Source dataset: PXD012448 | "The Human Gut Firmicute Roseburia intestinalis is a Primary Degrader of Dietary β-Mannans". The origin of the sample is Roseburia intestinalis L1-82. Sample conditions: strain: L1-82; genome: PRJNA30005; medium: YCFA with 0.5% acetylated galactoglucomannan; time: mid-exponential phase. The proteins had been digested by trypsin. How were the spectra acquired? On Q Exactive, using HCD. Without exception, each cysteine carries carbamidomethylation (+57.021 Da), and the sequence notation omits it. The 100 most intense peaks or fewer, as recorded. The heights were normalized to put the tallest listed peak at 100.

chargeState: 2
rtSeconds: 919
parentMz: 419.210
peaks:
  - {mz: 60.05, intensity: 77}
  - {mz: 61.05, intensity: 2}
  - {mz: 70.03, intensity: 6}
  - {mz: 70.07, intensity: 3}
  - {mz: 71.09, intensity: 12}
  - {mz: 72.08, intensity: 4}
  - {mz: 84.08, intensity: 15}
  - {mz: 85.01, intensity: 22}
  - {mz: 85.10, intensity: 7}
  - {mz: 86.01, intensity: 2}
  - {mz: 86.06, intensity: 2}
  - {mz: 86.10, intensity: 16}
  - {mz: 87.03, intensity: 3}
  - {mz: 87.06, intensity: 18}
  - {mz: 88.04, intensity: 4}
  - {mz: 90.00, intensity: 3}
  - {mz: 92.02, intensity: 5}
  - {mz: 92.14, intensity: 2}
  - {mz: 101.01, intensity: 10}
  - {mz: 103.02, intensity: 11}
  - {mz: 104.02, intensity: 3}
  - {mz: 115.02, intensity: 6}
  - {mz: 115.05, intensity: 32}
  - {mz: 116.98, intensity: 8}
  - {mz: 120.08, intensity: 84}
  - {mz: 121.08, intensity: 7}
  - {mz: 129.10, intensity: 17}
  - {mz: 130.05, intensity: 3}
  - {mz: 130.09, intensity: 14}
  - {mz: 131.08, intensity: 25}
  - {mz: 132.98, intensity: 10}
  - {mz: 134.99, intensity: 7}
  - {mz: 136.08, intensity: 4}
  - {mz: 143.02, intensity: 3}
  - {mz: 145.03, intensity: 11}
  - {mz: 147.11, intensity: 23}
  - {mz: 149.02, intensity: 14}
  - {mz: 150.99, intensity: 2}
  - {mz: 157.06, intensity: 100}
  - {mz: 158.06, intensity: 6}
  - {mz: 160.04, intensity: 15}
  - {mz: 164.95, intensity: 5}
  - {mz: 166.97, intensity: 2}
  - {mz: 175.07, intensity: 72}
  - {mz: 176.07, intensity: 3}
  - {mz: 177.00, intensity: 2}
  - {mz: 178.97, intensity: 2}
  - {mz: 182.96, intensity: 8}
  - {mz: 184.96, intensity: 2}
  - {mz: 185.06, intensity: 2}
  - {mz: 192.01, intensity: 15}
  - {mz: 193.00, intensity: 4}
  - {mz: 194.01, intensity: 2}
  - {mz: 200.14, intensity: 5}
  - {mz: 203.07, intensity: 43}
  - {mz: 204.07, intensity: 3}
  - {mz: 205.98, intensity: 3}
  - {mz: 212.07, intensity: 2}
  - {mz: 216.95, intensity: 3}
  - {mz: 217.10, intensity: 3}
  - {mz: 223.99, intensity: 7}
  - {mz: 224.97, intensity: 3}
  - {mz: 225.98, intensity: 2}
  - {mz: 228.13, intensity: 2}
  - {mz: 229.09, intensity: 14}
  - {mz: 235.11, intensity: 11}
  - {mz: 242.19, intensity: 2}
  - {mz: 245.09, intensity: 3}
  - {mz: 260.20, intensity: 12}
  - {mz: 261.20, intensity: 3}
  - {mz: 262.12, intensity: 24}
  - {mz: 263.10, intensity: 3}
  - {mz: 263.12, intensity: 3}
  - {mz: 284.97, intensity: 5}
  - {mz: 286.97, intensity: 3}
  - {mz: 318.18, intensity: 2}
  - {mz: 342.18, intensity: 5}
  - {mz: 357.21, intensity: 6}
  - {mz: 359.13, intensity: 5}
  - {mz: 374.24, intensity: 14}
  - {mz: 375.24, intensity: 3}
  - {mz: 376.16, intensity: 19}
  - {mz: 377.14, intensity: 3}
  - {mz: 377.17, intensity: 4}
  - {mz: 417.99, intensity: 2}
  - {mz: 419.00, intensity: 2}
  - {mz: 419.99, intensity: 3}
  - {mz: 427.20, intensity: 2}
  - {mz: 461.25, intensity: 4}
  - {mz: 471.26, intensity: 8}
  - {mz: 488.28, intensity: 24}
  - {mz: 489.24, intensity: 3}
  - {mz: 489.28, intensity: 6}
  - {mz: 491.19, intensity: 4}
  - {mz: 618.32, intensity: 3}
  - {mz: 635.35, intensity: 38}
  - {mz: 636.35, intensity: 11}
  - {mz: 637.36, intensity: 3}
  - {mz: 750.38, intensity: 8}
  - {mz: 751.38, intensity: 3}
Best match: SDFNNLK (0.99)
Explained intensity: 60%
Precursor neutral mass: 836.405 Da
Explained peaks:
mz,ion
147.11,y1
260.20,y2
374.24,y3
488.28,y4
635.35,y5
318.18,y5^2
750.38,y6
203.07,b2
129.10,y1-H2O
130.09,y1-NH3
242.19,y2-H2O
357.21,y3-NH3
471.26,y4-NH3
618.32,y5-NH3
185.06,b2-H2O
60.05,a1
175.07,a2
200.14,internal NL-CO
228.13,internal NL
229.09,internal NN
235.11,internal DF-CO
262.12,internal FN
263.10,internal DF
342.18,internal NNL
376.16,internal FNN
377.14,internal DFN
489.24,internal FNNL
491.19,internal DFNN
84.08,imm(K-NH3)
86.10,imm(L/I)
87.06,imm(N)
88.04,imm(D)
120.08,imm(F)
61.05,a1 isotope
121.08,imm(F) isotope
176.07,a2 isotope
204.07,b2 isotope
261.20,y2 isotope
263.12,internal FN isotope
375.24,y3 isotope
377.17,internal FNN isotope
489.28,y4 isotope
636.35,y5 isotope
637.36,y5 2nd isotope
751.38,y6 isotope